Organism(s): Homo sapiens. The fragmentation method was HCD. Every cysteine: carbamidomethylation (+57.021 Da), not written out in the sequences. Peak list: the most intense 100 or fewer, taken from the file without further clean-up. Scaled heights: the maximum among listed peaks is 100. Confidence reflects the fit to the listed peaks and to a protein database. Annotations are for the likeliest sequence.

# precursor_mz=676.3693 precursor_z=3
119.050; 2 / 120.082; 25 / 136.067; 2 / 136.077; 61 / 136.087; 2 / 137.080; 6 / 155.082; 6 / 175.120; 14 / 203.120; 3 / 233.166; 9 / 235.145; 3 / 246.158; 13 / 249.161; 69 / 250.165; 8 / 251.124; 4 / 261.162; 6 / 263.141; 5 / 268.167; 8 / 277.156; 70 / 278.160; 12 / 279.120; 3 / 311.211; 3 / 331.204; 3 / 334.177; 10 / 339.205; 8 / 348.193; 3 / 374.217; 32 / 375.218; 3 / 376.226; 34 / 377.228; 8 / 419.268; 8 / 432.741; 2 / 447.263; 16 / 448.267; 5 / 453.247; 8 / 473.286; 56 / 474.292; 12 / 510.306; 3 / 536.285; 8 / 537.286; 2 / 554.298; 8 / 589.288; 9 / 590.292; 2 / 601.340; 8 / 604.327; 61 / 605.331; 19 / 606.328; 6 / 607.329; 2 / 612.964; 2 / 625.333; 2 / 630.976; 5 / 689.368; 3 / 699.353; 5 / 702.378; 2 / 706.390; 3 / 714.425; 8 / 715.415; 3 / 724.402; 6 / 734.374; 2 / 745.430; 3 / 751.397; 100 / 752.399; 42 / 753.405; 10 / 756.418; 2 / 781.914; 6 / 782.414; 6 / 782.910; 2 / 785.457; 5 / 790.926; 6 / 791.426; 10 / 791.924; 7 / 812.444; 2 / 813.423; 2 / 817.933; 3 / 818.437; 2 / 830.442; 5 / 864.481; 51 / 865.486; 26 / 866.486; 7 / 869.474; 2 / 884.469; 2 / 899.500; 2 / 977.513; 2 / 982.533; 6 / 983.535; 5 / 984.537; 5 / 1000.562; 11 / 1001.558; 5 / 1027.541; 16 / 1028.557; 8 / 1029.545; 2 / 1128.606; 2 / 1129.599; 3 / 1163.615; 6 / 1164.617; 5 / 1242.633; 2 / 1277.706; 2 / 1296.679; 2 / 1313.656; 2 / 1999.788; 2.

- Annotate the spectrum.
  120.082: F immonium, 136.077: Y immonium, 137.080: Y immonium iso1, 155.082: internal-PG, 175.120: y1, 233.166: internal-LF-CO, 235.145: internal-YV-CO, 246.158: y2, 249.161: a2, 250.165: a2 iso1, 251.124: internal-FM-CO, 261.162: internal-LF, 263.141: internal-YV, 268.167: internal-VAP, 277.156: b2, 278.160: b2 iso1, 279.120: internal-FM, 334.177: internal-YVA, 339.205: internal-APGI, 374.217: y3, 375.218: y3 iso1, 376.226: b3, 377.228: b3 iso1, 419.268: a4, 432.741: y7++, 447.263: b4, 448.267: b4 iso1, 453.247: internal-PGIAN, 473.286: y4, 474.292: y4 iso1, 554.298: internal-PGIANT, 601.340: b6, 604.327: y5, 605.331: y5 iso1, 714.425: b7, 734.374: y6-NH3, 751.397: y6, 752.399: y6 iso1, 753.405: y6 iso2, 781.914: y14-H2O++, 782.414: y14-H2O++ iso1, 782.910: y14-H2O++ iso2, 785.457: b8, 790.926: y14++, 791.426: y14++ iso1, 791.924: y14++ iso2, 817.933: y15-NH3++, 818.437: y15-NH3++ iso1, 864.481: y7, 865.486: y7 iso1, 866.486: y7 iso2, 899.500: b9, 982.533: b10-H2O, 983.535: b10-H2O iso1, 984.537: b10-H2O iso2, 1000.562: b10, 1001.558: b10 iso1, 1027.541: y8, 1128.606: y9, 1163.615: b11, 1164.617: b11 iso1, 1242.633: y10, 1313.656: y11

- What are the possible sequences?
  1. IYVAPGIANTYLFMVQAR [firm, 99%]